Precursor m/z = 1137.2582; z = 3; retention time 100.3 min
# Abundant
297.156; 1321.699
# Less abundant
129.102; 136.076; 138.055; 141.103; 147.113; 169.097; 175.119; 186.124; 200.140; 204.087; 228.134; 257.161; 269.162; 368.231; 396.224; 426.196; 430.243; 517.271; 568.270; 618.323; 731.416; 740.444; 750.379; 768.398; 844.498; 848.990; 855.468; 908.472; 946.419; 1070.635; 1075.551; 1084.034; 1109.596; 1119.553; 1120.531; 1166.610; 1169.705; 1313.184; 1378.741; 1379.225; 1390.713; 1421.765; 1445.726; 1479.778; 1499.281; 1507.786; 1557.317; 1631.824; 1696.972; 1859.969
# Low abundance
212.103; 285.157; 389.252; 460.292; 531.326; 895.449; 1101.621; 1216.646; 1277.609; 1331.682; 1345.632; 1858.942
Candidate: PAQVGDSLPNVDLYEDSPTNKVNLAQLAANKK (prob. 0.90)
Mass error: +0.1 ppm | Organism: Tenebrio molitor | Measured neutral mass: 3408.753 Da | Residues whose order the peaks leave open: P1-A2, G5-D6, S7-L8, P9-V11, D12-D16, S17-K21, N23-L27, N30-K31
Explained peaks: 129.10 y1-18 | 136.08 imm Y | 141.10 a2 | 147.11 y1 | 169.10 b2 | 200.14 int(QV-28) | 212.10 int(PN) | 228.13 int(QV) | 269.16 a3 | 285.16 int(QVG) | 297.16 b3 | 368.23 a4 | 389.25 y3 | 396.22 b4 | 426.20 int(PNVD) | 460.29 y4 | 531.33 y5 | 568.27 b6 | 750.38 b8-18 | 768.40 b8 | 848.99 y16^2 | 1070.64 y10 | 1166.61 y21^2 | 1169.71 y11 | 1313.18 y24-17^2 | 1321.70 y24^2 | 1421.77 y26^2 | 1499.28 y28-17^2 | 1507.79 y28^2 | 1557.32 y29^2 | 1696.97 y16

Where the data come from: Material from Tenebrio molitor was analysed. Proteolysis was carried out with trypsin. Which instrument and fragmentation? Q Exactive HF and HCD.